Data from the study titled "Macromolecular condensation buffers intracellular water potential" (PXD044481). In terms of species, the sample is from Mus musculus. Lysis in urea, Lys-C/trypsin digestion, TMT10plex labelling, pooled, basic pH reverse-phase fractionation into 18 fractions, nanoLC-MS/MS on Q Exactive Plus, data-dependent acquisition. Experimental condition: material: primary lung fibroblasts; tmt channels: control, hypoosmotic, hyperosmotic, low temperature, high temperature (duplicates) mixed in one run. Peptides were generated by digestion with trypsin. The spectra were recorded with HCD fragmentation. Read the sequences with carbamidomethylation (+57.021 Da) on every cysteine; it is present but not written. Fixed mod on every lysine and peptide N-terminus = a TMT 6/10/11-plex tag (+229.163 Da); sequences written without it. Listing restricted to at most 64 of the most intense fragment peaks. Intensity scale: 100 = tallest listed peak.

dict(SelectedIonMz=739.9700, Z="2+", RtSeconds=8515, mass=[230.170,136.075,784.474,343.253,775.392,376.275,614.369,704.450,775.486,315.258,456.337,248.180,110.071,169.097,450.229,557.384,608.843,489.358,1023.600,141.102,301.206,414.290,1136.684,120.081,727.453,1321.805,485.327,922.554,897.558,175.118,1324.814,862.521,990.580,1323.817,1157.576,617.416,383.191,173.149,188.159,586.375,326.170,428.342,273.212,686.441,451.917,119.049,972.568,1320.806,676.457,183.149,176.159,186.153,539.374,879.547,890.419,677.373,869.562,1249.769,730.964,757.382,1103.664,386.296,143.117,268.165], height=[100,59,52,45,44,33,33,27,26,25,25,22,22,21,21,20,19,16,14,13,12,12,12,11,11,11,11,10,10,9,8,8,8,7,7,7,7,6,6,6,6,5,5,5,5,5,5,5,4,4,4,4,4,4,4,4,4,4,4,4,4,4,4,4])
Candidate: LLTFASQLK (0.99)
Mods: only the fixed ones; Chemical formula: C64[13C]8H121N13[15N]2O17; Monoisotopic mass: 1477.9274 Da; Mass error: -1.3 ppm; Matched intensity: 45%; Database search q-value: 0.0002; Measured neutral mass: 1477.925 Da
Interpreted peaks:
* 230.17 = whole tag
* 343.25 = b1
* 376.28 = y1
* 704.45 = b4
* 775.49 = b5
* 315.26 = a1
* 456.34 = b2
* 557.38 = b3
* 489.36 = y2
* 1023.60 = y7
* 1136.68 = y8
* 120.08 = Imm-F
* 922.55 = y6
* 862.52 = b6
* 990.58 = b7
* 617.42 = y3
* 428.34 = a2
* 686.44 = b4-H2O
* 972.57 = b7-H2O
* 676.46 = a4
* 539.37 = b3-H2O
* 730.96 = precursor-H2O 2+
* 1103.66 = b8
Probable second peptide in the scan: AIAELGIYPAVDPLDSTSR [z=3] - y1 175.12, b2 414.29, y4 450.23, b3 485.33, b4 614.37, b5 727.45, y7 775.39, b6 784.47, y8 890.42, b7 897.56, y11 1157.58